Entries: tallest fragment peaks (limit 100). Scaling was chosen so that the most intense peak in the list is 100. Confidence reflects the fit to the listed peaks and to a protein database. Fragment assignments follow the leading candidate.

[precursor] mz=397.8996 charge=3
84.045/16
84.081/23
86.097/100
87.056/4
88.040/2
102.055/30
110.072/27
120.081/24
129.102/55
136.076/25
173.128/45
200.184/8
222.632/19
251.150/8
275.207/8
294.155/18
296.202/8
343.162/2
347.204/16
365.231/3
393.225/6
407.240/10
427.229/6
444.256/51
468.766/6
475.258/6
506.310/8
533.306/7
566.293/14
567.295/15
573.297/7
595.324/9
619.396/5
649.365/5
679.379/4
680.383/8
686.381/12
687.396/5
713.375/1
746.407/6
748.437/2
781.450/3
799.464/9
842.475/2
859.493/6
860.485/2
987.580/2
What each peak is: y3 347.204 | y4 444.256 | y4(2+) 222.632 | y5 573.297 | y6 686.381 | y7 799.464 | y8(2+) 468.766 | b4 393.225 | b5 506.310 | b6 619.396 | b7 748.437 | y4-NH3 427.229 | y7-H2O 781.450 | a2 129.102 | a4 365.231 | internal HL 251.150 | internal GVH 294.155 | internal GVHL 407.240 | imm. E-H2O 84.045 | imm. L/I 86.097 | imm. E 102.055 | imm. H 110.072
Potential peptides:
  VGVHLLEPATR: secure
Modified residues: none; Elemental formula: C53H90N16O15; Calculated mass: 1190.6772 Da; Bonds covered: 6 of 10; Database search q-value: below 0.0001; Protein match: Proline-rich protein 12 (Prr12, E9PYL2); Protein positions: 816-826; Taxon: Mus musculus; Neutral mass: 1190.677 Da; Order taken from the database: V1-V3, A9-R11

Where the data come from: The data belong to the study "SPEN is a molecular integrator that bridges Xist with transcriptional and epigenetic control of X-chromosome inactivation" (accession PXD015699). Sample species: Mus musculus. Sample details: material: nuclear extract; extract: GFP-trap immunoprecipitate. The protease used was trypsin. Precursors were fragmented using HCD; instrument: Q Exactive HF-X.